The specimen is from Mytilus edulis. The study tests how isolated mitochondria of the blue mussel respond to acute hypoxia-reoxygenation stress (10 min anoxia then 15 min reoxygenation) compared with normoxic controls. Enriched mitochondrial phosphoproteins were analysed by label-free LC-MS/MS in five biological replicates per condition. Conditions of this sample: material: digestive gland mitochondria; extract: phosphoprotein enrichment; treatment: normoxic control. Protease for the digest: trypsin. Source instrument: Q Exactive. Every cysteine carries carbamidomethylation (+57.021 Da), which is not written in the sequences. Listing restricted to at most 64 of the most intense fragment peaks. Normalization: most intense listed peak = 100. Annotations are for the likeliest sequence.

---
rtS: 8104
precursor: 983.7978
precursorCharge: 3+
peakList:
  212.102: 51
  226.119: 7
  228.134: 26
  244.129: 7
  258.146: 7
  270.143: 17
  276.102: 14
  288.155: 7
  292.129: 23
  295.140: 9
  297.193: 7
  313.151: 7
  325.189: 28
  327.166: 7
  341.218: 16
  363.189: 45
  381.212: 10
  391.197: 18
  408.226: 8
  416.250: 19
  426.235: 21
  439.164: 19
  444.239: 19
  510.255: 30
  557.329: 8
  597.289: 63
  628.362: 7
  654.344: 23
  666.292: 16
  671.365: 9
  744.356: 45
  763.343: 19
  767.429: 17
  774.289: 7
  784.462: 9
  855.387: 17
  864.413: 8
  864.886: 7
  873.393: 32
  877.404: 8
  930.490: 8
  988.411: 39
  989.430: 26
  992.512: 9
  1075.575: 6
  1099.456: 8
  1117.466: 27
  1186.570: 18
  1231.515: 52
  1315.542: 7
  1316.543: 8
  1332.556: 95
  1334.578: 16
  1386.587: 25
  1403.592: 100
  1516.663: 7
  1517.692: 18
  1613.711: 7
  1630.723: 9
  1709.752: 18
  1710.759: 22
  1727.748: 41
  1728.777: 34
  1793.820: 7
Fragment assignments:
212.102,internal PN
226.119,b3-18
228.134,internal LN
244.129,b3
258.146,y2-18
270.143,internal SSL-18
276.102,internal QM[Oxidation]
288.155,internal SSL
292.129,internal YQ
313.151,b4-18
325.189,internal PNI
341.218,internal LLN
363.189,y3
391.197,internal NLY
416.250,a5
426.235,b5-18
439.164,internal YQM[Oxidation]
444.239,b5
510.255,y4
557.329,b6
597.289,y5
654.344,b7-17
671.365,b7
744.356,y6
767.429,b8-17
784.462,b8
855.387,y7-18
873.393,y7
930.490,b9-17
988.411,y8
1075.575,b10
1099.456,y9-18
1117.466,y9
1231.515,y10
1315.542,y11-17
1316.543,y11-17+i
1332.556,y11
1386.587,y12-17
1403.592,y12
1516.663,y13
1613.711,y14-17
1630.723,y14
1709.752,y15-18
1710.759,y15-17
1727.748,y15
Putative IDs:
1. GVSSLLNLYQM[Oxidation]PNIATNEDEFSFSEK (99%)
Modified residues: oxidation on M11 | Elemental formula: C129H197N31O46S | Calculated mass: 2948.3750 Da | Mass error: -1.2 ppm | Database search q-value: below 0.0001 | Organism: Mytilus edulis | Neutral mass: 2948.372 Da | Order not fixed by the main ion series: G1-S3, S4-L5, Y9-Q10, S24-K26